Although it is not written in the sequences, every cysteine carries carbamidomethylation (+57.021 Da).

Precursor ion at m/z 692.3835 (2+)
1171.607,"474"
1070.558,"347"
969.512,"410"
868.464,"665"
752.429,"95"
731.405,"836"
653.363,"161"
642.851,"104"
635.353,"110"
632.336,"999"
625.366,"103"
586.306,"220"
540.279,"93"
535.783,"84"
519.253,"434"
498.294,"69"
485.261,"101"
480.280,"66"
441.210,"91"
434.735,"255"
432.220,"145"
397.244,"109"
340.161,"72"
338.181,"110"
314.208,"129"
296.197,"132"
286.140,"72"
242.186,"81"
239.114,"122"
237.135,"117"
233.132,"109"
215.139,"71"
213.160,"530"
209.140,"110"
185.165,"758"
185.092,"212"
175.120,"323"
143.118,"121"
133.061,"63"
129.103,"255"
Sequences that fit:
- VLTTTHVLSGAER 99%
Modifications: none
Precursor error: +0.5 ppm
Share of listed intensity explained: 89%
Precursor neutral mass: 1382.752 Da
Ion assignments: {"175.120": "y1", "432.220": "y4", "519.253": "y5", "632.336": "y6", "731.405": "y7", "868.464": "y8", "434.735": "y8^2", "969.512": "y9", "485.261": "y9^2", "1070.558": "y10", "535.783": "y10^2", "1171.607": "y11", "586.306": "y11^2", "642.851": "y12^2", "213.160": "b2", "314.208": "b3", "653.363": "b6", "752.429": "b7", "296.197": "b3-H2O", "397.244": "b4-H2O", "498.294": "b5-H2O", "635.353": "b6-H2O", "185.165": "a2", "625.366": "a6", "209.140": "int(HV-CO)", "215.139": "int(LT)", "237.135": "int(HV)", "239.114": "int(TH)", "338.181": "int(THV)", "340.161": "int(TTH)", "441.210": "int(TTTH)"}

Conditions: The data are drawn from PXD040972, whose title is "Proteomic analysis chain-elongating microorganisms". Sample conditions: organism: Clostridium kluyveri-dominated enrichment culture; material: cell pellet; medium: mineral medium. The proteins were cleaved with trypsin. Mass spectrometer: Q Exactive. Fragmentation method: HCD.